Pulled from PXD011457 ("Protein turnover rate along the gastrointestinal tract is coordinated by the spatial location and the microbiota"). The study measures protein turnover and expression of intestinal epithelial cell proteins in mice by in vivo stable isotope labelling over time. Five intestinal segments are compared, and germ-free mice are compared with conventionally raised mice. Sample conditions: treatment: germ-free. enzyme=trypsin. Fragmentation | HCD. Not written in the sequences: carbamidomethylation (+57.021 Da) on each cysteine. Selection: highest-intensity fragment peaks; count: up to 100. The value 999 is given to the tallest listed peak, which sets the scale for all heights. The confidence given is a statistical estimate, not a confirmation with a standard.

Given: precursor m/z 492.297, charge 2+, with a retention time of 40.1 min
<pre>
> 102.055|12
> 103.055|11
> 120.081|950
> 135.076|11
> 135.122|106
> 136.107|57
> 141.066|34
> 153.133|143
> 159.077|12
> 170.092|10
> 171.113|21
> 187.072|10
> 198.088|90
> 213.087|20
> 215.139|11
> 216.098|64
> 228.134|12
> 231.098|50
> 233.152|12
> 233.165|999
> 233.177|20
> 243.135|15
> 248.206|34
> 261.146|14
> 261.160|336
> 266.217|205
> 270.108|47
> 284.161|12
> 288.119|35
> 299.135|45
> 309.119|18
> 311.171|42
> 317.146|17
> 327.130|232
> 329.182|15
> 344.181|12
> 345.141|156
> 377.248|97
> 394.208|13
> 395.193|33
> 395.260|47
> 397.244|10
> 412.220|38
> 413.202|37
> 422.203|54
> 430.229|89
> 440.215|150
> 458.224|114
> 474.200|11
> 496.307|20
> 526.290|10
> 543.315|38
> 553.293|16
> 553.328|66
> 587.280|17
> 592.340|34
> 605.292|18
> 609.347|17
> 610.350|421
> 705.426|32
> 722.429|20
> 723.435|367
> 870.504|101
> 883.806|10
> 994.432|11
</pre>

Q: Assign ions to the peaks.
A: 233.17: a2 | 120.08: F immonium | 610.35: y6 | 723.44: y7 | 261.16: b2 | 266.22: y2 | 345.14: int. GGTE | 153.13: y1 | 135.12: y1-H2O | 870.50: y8 | 377.25: y3-H2O | 198.09: int. GGT-H2O | 553.33: y5 | 216.10: int. GGT | 136.11: y1-NH3 | 231.10: int. TE | 395.26: y3 | 270.11: int. GTE-H2O | 288.12: int. GTE | 141.07: int. GT-H2O | 248.21: y2-H2O | 592.34: y6-H2O | 705.43: y7-H2O | 171.11: int. IG | 213.09: int. TE-H2O | 496.31: y4 | 243.14: int. EL | 329.18: int. IGGT | 102.06: E immonium | 228.13: int. IGG | 344.18: int. TEL | 159.08: int. GT | 215.14: int. EL-CO

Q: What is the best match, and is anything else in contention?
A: IFIGGTELK(+6)
ID confidence: 0.99
Could also be: nothing close

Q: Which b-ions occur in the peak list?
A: b2.

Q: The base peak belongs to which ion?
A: Ion a2 is the peak at m/z 233.165: the first 2 residues (IF), charge 1+, minus CO.